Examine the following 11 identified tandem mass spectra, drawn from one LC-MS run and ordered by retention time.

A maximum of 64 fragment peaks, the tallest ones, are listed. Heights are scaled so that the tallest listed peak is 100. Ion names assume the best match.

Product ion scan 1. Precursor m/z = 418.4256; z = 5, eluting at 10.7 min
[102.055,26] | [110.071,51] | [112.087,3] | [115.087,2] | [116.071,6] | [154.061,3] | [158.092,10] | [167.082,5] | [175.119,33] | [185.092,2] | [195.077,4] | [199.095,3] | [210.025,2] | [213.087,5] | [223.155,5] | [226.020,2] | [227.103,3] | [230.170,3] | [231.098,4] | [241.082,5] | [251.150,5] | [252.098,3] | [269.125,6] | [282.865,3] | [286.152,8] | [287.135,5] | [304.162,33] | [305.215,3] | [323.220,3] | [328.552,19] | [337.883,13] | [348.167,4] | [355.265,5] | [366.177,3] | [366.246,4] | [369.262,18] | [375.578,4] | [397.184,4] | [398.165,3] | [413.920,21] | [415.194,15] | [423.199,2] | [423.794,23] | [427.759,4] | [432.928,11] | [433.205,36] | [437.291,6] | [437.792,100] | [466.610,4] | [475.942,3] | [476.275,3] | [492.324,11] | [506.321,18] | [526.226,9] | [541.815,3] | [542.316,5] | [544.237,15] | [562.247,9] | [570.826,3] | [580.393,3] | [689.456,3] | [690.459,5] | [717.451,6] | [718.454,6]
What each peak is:
| m/z | ion |
|---|---|
| 437.792 | b2++ |
| 110.071 | immonium H |
| 433.205 | y3 |
| 304.162 | y2 |
| 175.119 | y1 |
| 102.055 | immonium E |
| 413.920 | b5+++ |
| 506.321 | b3++ |
| 369.262 | b1++ |
| 415.194 | y3-H2O |
| 544.237 | y4-H2O |
| 337.883 | b3+++ |
| 432.928 | b6+++ |
| 158.092 | y1-NH3 |
| 562.247 | y4 |
| 286.152 | y2-H2O |
| 251.150 | internal HL |
| 223.155 | internal HL-CO |
| 287.135 | y2-NH3 |
| 213.087 | internal ET-H2O |
| 231.098 | internal ET |
| 375.578 | b4+++ |
| 476.275 | b7+++ isotope |
| 366.177 | internal HLD |
| 475.942 | b7+++ |
| 112.087 | immonium R-NH3 |
| 305.215 | whole tag |
| 423.199 | internal HLDG |
Sequence: (+304.21)-K(+304.21)HHLDGETEEER [99%]

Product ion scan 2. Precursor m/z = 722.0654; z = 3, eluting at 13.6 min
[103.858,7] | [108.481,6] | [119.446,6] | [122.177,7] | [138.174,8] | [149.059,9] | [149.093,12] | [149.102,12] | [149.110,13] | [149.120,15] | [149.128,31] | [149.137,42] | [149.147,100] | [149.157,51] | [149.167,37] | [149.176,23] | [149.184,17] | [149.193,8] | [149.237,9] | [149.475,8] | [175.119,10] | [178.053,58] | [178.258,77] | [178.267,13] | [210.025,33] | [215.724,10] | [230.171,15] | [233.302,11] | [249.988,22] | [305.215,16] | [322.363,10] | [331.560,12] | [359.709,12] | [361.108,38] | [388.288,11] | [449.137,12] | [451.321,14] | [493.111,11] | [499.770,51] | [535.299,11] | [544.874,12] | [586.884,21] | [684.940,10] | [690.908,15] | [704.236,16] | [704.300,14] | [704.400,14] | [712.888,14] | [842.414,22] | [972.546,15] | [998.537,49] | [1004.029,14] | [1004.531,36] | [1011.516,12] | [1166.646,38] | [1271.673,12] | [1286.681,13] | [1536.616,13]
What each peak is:
| m/z | ion |
|---|---|
| 499.770 | b8++ |
| 998.537 | b8 |
| 1166.646 | y8 |
| 305.215 | whole tag |
| 972.546 | y6 |
| 451.321 | y1 |
| 1271.673 | b11-H2O |
| 535.299 | y7++ |
Sequence: (+304.21)-GGGPGPRDPPPGETHK(+304.21) [90%]

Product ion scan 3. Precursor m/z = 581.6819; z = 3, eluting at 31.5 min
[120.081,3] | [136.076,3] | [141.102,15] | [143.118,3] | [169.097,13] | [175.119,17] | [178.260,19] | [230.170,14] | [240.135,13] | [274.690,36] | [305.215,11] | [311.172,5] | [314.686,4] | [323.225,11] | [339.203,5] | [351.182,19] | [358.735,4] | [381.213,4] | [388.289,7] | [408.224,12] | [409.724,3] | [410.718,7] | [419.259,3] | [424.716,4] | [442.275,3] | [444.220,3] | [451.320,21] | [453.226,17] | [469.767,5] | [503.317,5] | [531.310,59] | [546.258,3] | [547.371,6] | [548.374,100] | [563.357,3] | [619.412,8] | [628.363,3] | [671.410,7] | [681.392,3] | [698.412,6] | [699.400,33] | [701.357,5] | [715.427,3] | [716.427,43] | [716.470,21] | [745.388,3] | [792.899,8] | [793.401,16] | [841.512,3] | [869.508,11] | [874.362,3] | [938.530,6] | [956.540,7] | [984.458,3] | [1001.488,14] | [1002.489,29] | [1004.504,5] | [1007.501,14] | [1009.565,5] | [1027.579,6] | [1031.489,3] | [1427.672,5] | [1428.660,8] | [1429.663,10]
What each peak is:
| m/z | ion |
|---|---|
| 548.374 | y2 |
| 274.690 | y2++ |
| 451.320 | y1 |
| 716.470 | y4 |
| 240.135 | internal APA |
| 869.508 | b5 |
| 305.215 | whole tag |
| 619.412 | y3 |
| 956.540 | b6 |
| 1027.579 | b7 |
| 938.530 | b6-H2O |
| 469.767 | b6-H2O++ |
| 1009.565 | b7-H2O |
| 358.735 | y4++ |
| 841.512 | a5 |
Sequence: (+42.01)-PEPAK(+304.21)SAPAPK(+304.21) [99%]

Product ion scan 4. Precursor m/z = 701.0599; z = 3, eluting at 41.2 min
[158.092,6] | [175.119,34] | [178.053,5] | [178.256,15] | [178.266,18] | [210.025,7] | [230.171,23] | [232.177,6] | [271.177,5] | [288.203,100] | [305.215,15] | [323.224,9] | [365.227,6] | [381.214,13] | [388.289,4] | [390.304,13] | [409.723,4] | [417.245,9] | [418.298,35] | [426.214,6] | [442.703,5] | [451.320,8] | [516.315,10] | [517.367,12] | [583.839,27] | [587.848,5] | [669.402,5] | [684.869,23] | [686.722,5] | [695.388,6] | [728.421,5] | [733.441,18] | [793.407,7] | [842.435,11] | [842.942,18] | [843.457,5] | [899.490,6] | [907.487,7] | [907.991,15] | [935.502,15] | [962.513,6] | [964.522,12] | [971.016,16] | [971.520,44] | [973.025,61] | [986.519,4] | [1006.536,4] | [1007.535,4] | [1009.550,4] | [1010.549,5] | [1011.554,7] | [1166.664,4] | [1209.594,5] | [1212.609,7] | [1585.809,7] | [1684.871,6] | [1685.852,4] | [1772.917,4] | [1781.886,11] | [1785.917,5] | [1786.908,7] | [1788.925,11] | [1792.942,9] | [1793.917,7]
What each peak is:
| m/z | ion |
|---|---|
| 288.203 | y2 |
| 418.298 | b1 |
| 175.119 | y1 |
| 583.839 | y7++ |
| 684.869 | y9++ |
| 733.441 | b4 |
| 842.942 | y12++ isotope |
| 935.502 | b6 |
| 907.991 | b11++ isotope |
| 305.215 | whole tag |
| 390.304 | a1 |
| 517.367 | b2 |
| 842.435 | y12++ |
| 417.245 | y3 |
| 907.487 | b11++ |
| 158.092 | y1-NH3 |
| 695.388 | precursor-NH3+++ |
| 271.177 | y2-NH3 |
| 1166.664 | y7 |
Sequence: (+304.21)-IVTDSDSK(+304.21)TEELR [99%]

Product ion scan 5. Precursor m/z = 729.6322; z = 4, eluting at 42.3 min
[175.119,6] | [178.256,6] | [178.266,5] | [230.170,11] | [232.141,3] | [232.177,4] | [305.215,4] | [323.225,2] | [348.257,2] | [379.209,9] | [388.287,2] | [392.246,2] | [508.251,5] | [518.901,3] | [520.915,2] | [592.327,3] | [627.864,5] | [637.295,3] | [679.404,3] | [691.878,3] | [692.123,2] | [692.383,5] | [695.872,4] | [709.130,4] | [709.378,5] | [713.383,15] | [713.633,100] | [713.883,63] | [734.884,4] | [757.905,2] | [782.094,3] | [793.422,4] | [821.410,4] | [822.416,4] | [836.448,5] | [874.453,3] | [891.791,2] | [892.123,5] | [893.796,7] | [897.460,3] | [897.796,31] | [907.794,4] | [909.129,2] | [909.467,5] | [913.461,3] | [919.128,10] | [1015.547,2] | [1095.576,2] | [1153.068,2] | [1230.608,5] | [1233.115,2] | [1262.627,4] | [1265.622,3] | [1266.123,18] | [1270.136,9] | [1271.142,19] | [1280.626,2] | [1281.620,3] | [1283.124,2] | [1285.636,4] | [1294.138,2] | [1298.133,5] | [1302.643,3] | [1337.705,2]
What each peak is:
| m/z | ion |
|---|---|
| 713.633 | precursor-CH4SO++++ |
| 713.883 | precursor-CH4SO++++ isotope |
| 379.209 | y3 |
| 175.119 | y1 |
| 508.251 | y4 |
| 627.864 | b6++ |
| 692.383 | b7++ |
| 1262.627 | y16++ |
| 822.416 | b5 |
| 305.215 | whole tag |
| 793.422 | b9++ |
| 592.327 | b3 |
| 637.295 | y5 |
| 232.141 | y2 |
| 1337.705 | y9-CH4SO |
| 392.246 | b1 |
| 757.905 | b8++ |
Sequence: (+304.21)-SAETEK(+304.21)EMANM(+15.99)K(+304.21)EEFGR [85%]; alternatively another sequence or form [15%]

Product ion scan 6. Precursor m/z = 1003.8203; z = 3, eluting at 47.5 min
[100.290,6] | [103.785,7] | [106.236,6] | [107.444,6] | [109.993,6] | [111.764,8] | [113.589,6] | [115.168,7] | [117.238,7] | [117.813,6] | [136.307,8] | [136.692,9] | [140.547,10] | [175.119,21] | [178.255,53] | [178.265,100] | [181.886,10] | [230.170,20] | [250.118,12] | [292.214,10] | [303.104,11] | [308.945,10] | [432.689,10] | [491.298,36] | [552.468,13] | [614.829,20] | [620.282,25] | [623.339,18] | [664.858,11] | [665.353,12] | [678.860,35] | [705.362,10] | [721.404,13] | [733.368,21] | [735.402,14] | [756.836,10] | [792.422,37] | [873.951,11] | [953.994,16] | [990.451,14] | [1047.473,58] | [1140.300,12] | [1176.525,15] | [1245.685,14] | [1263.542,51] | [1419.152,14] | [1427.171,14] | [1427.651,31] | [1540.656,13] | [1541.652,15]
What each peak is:
| m/z | ion |
|---|---|
| 1047.473 | y9 |
| 1263.542 | y11 |
| 792.422 | b8++ |
| 491.298 | b3++ |
| 678.860 | b6++ |
| 620.282 | y5 |
| 175.119 | y1 |
| 733.368 | y6 |
| 614.829 | b5++ |
| 1176.525 | y10 |
| 1541.652 | y13 isotope |
| 735.402 | b7++ |
| 990.451 | y8 |
| 1540.656 | y13 |
| 873.951 | b9++ |
Sequence: (+304.21)-K(+304.21)EDSC(+57.02)QLNYSEGPC(+57.02)LGMQER [99%]

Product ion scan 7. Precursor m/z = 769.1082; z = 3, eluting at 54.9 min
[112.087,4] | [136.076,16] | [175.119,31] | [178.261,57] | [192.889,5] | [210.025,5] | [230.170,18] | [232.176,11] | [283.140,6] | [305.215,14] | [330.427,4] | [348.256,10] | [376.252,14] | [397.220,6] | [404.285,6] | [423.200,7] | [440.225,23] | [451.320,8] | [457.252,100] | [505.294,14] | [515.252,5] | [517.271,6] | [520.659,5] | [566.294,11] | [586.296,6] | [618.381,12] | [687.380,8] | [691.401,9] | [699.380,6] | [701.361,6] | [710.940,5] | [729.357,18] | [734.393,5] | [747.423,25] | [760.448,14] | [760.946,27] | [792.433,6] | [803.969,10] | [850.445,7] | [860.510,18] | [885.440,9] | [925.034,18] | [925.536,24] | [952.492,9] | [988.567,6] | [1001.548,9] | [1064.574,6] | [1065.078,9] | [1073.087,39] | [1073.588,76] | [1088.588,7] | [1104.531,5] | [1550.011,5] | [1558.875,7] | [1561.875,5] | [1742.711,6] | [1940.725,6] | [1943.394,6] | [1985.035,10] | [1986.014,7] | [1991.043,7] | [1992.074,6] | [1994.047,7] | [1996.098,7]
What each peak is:
| m/z | ion |
|---|---|
| 457.252 | y4 |
| 175.119 | y1 |
| 747.423 | b4 |
| 925.536 | b11++ isotope |
| 440.225 | y4-NH3 |
| 860.510 | b5 |
| 925.034 | b11++ |
| 505.294 | b2 |
| 376.252 | b1 |
| 305.215 | whole tag |
| 618.381 | b3 |
| 348.256 | a1 |
| 803.969 | b9++ |
| 885.440 | y8 |
| 988.567 | b6 |
| 586.296 | y5 |
| 283.140 | internal PGQ |
| 699.380 | y6 |
| 710.940 | b7++ |
| 112.087 | immonium R-NH3 |
Sequence: (+304.21)-AELEIQK(+304.21)DALEPGQR [99%]

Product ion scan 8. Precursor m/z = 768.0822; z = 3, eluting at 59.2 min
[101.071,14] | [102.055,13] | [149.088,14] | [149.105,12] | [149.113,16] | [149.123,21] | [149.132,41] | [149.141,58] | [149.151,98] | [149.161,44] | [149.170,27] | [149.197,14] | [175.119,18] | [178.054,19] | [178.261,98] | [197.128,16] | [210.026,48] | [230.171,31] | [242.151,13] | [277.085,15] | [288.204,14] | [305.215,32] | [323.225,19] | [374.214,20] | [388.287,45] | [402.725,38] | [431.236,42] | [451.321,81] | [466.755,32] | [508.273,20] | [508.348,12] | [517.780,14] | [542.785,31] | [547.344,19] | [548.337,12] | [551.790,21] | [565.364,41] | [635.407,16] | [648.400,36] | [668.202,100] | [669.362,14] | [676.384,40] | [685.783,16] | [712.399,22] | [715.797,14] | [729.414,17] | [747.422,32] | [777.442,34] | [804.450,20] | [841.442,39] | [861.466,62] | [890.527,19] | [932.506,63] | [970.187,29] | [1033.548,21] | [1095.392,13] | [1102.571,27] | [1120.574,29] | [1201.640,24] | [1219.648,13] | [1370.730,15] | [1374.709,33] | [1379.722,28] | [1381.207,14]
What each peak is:
| m/z | ion |
|---|---|
| 451.321 | y1 |
| 932.506 | b7 |
| 861.466 | b6 |
| 565.364 | y2 |
| 676.384 | b3 |
| 841.442 | y4 |
| 648.400 | y3-CH4SO |
| 777.442 | y4-CH4SO |
| 747.422 | b4 |
| 305.215 | whole tag |
| 1120.574 | b9 |
| 1102.571 | b9-H2O |
| 1201.640 | b10-H2O |
| 712.399 | y3 |
| 1033.548 | b8 |
| 804.450 | b5 |
| 890.527 | y5-CH4SO |
| 547.344 | b2 |
| 729.414 | b4-H2O |
| 101.071 | immonium Q |
| 1219.648 | b10 |
| 102.055 | immonium E |
| 548.337 | y2-NH3 |
Sequence: (+304.21)-LEEAGGATSVQIEM(+15.99)NK(+304.21) with an M+1 precursor [90%]

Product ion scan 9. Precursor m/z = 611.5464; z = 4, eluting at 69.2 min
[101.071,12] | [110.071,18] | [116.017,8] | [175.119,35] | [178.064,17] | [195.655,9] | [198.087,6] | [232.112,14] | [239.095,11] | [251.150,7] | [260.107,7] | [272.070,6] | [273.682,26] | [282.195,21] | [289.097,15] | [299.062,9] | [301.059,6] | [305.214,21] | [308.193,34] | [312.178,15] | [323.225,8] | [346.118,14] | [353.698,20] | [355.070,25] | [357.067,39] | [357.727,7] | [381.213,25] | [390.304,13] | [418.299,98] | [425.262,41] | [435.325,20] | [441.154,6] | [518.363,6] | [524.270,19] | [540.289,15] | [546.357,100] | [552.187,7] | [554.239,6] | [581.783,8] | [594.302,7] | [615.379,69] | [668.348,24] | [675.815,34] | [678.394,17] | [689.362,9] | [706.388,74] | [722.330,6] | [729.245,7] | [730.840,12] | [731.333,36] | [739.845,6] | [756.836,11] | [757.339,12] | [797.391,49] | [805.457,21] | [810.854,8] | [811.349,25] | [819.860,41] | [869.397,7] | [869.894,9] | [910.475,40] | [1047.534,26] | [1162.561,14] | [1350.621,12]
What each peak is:
| m/z | ion |
|---|---|
| 546.357 | b2 |
| 418.299 | b1 |
| 706.388 | b3 |
| 797.391 | y6 |
| 819.860 | y13++ |
| 425.262 | y3 |
| 910.475 | y7 |
| 731.333 | y12-NH3++ |
| 175.119 | y1 |
| 675.815 | y11++ |
| 1047.534 | y8 |
| 811.349 | y13-NH3++ |
| 668.348 | y5 |
| 305.214 | whole tag |
| 805.457 | b4 |
| 524.270 | y8++ |
| 110.071 | immonium H |
| 678.394 | a3 |
| 289.097 | internal QC(+57.02) |
| 312.178 | y2 |
| 540.289 | y4 |
| 346.118 | internal C(+57.02)QG |
| 1162.561 | y9 |
| 232.112 | internal C(+57.02)V-CO |
| 390.304 | a1 |
| 101.071 | immonium Q |
| 1350.621 | y11 |
| 730.840 | y12-H2O++ |
| 869.894 | y14++ isotope |
| 689.362 | b3-NH3 |
| 810.854 | y13-H2O++ |
| 581.783 | y9++ |
| 251.150 | internal HL |
| 260.107 | internal C(+57.02)V |
| 869.397 | y14++ |
| 739.845 | y12++ |
| 518.363 | a2 |
| 441.154 | internal GMDH |
Sequence: (+304.21)-LQC(+57.02)VC(+57.02)QGMDHLEQDLHR [99%]

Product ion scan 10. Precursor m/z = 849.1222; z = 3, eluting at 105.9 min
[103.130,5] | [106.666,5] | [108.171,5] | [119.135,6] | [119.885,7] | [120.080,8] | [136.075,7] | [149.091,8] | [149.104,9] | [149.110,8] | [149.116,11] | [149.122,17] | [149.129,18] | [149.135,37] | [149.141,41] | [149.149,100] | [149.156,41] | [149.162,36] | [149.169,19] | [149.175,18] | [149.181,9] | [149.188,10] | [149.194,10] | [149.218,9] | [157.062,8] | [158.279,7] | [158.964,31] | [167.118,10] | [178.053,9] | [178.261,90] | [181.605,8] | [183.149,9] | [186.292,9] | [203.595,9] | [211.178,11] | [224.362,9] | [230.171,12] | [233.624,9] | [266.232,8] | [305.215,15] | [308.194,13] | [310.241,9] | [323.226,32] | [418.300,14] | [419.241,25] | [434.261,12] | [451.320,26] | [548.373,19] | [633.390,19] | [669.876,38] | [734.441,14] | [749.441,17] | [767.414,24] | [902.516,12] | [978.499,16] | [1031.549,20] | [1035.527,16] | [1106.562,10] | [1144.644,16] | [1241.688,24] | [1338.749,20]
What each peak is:
| m/z | ion |
|---|---|
| 669.876 | y12++ |
| 419.241 | y3 |
| 1241.688 | y11 |
| 1338.749 | y12 |
| 1031.549 | y9 |
| 633.390 | b3 |
| 1035.527 | b7 |
| 1144.644 | y10 |
| 978.499 | b6 |
| 305.215 | whole tag |
| 418.300 | b1 |
| 734.441 | b4 |
| 902.516 | y8 |
| 1106.562 | b8 |
| 120.080 | immonium F |
Sequence: (+304.21)-LSQTDEGATPPIEAALLDFPR [99%]

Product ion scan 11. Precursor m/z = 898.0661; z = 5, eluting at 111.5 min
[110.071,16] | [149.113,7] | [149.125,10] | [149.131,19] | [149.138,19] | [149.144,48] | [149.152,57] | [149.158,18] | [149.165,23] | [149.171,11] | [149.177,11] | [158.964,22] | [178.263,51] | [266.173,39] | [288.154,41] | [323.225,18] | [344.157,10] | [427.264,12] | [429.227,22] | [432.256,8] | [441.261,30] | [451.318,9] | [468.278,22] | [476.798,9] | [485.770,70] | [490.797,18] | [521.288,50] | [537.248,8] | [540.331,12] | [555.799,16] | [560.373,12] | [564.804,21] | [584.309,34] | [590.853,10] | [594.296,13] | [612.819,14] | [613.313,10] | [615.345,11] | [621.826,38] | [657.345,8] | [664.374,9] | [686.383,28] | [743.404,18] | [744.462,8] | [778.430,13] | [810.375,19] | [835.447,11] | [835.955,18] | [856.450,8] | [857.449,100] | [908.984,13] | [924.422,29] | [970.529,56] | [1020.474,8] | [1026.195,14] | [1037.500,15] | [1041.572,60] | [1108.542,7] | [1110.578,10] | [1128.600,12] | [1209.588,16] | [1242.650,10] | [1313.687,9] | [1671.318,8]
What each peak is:
| m/z | ion |
|---|---|
| 441.261 | b6++ |
| 924.422 | y8 |
| 810.375 | y7 |
| 490.797 | b7++ |
| 835.955 | b13++ isotope |
| 1209.588 | y11 |
| 110.071 | immonium H |
| 1037.500 | y9 |
| 594.296 | y5 |
| 908.984 | b14++ |
| 778.430 | b12++ |
| 540.331 | b8++ |
| 560.373 | b3 |
| 835.447 | b13++ |
| 590.853 | b9++ |
| 664.374 | b10++ |
| 744.462 | b5 |
| 1020.474 | y9-NH3 |
| 432.256 | b6-H2O++ |
| 1108.542 | y10 |
Sequence: (+304.21)-AALPSHVVTM(+15.99)LDNFPTNLHPMSQLSAAITALNSESNFAR [90%]

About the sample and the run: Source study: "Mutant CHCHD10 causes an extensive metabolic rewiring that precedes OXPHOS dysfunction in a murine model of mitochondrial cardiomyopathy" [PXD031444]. The biological source of the sample is Mus musculus. Recorded for this sample: material: heart. Digestion: trypsin. Mass spectrometer: Orbitrap Fusion Lumos. Fragmentation method: HCD.